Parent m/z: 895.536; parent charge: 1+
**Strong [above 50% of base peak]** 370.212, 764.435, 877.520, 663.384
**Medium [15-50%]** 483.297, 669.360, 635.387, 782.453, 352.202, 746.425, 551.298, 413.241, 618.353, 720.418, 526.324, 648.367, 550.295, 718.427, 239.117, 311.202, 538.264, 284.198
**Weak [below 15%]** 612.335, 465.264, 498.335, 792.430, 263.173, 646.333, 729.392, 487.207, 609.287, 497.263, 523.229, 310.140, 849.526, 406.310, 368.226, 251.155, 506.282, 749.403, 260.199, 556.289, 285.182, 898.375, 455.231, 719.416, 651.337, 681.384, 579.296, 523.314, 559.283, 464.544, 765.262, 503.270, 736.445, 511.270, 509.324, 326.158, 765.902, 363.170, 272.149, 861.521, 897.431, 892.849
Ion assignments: y3 +HTL 370.21, y4 +L 483.30, y5 +E 612.34, y6 +G 669.36, y7 +L 782.45, b3 +LLG 284.20, b4 +E 413.24, b5 +L 526.32, b6 +H 663.38, b7 +T 764.44, y3-H2O 352.20, y6-H2O 651.34, b7-H2O 746.43, a5 498.34, a6 635.39, a7 736.45, precursor-H2O 877.52, HT internal 239.12, LH internal 251.16
Proposed peptide: LLGELHTL
Reliability: very strong
Other contenders: none
Modified residues: none
Calculated monoisotopic mass: 894.5175 Da
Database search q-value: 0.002
Protein's organism: Homo sapiens

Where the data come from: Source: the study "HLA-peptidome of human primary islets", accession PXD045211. Sample from Homo sapiens. The study asks how interferon-alpha changes the HLA class I peptide repertoire presented by pancreatic beta cells, relevant to type 1 diabetes. This dataset holds the validation arm: HLA-I-bound peptides eluted from untreated primary human islet preparations from two non-diabetic donors, each injected twice. Conditions of this sample: material: pancreatic islets; clinical group: non-diabetic donor; treatment: none (untreated); extract: HLA class I-bound peptides (W6/32 immunoprecipitation). Measurement was carried out with no protease digestion. The peptides were measured on timsTOF SCP.